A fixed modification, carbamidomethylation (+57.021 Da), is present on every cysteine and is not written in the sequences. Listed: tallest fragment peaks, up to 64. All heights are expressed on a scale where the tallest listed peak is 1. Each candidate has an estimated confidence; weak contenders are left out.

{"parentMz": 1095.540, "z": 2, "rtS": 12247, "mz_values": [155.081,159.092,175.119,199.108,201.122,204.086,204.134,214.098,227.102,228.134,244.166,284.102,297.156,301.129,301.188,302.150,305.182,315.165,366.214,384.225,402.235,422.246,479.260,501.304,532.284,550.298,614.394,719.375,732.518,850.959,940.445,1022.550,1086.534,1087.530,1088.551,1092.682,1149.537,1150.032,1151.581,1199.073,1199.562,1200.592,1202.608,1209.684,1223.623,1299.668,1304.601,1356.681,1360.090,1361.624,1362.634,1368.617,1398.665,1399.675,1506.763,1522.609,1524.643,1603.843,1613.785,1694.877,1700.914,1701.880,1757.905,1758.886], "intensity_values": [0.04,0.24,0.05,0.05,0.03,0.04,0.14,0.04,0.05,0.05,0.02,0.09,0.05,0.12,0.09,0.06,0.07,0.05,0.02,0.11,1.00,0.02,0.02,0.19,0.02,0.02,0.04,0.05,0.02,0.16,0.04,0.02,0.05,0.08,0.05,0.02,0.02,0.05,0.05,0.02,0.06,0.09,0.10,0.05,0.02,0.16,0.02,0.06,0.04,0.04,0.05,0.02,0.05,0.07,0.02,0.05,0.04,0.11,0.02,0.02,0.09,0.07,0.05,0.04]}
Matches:
1) WNMGPPGGLQEFNFIVPTGK as its M+1 isotope - highly likely
Chemical formula: C102H149N25O27S
Calculated monoisotopic mass: 2188.0775 Da
Bond coverage: 10 of 19
Protein match: Far upstream element-binding protein 1 (FUBP1, Q96AE4)
Residues: 368-387
Residues the ladder does not order: W1-N2, P6-E11, F12-F14, G19-K20
Annotation: internal GP (155.081), imm W (159.092), internal PT (199.108), y2 (204.134), internal GGL (228.134), b2-NH3 (284.102), b2 (301.129), y3 (305.182), y4-H2O (384.225), y4 (402.235), y5 (501.304), internal PPGGLQ (550.298), y6 (614.394), y16++ (850.959), y9 (1022.550), precursor-NH3++ (1086.534), y15 (1603.843), y16 (1700.914), y17 (1757.905)

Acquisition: The sample was prepared from Homo sapiens. Fragmentation mode: HCD.